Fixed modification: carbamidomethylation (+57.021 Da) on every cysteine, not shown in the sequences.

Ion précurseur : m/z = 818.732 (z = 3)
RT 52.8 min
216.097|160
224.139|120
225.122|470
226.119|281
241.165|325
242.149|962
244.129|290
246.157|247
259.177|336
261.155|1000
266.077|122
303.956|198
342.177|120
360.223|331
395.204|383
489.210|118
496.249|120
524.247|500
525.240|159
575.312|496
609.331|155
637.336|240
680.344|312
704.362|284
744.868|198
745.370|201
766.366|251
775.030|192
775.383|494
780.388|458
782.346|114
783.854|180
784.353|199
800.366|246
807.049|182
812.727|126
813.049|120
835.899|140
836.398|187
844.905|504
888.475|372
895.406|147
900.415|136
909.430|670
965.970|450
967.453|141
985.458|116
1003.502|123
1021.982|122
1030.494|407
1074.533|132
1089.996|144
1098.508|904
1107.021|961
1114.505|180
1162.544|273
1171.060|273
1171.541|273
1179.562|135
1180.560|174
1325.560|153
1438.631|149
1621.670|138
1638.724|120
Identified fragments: 261.155 = y2, 360.223 = y3, 575.312 = y5, 704.362 = y6, 775.383 = y7, 888.475 = y8, 1003.502 = y9, 1074.533 = y10, 680.344 = y12(2+), 744.868 = y13(2+), 780.388 = y14(2+), 844.905 = y15(2+), 909.430 = y16(2+), 965.970 = y17(2+), 1030.494 = y18(2+), 1107.021 = y19(2+), 1171.060 = y20(2+), 242.149 = b2, 395.204 = b3, 524.247 = b4, 637.336 = b5, 766.366 = b6, 895.406 = b7, 783.854 = b13(2+), 244.129 = y2-NH3, 835.899 = y15-H2O(2+), 836.398 = y15-NH3(2+), 900.415 = y16-H2O(2+), 1021.982 = y18-NH3(2+), 1098.508 = y19-NH3(2+), 1162.544 = y20-NH3(2+), 224.139 = b2-H2O, 225.122 = b2-NH3, 496.249 = a4, 609.331 = a5, 812.727 = precursor-H2O(3+), 813.049 = precursor-NH3(3+), 216.097 = int SQ, 342.177 = int QVN, 745.370 = y13(2+) isotope, 784.353 = b13(2+) isotope
Best hit: IQH(ox)ELEEAEERADIAESQVNK [0.45]; alternatively LQH(ox)ELEEAEERADIAESQVNK [0.45]
Neutral mass: 2453.174 Da

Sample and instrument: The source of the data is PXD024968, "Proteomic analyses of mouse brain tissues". The sample was prepared from Mus musculus. Proteins were subjected to digestion with trypsin. The instrument in this experiment was Q Exactive HF; ions were fragmented by HCD.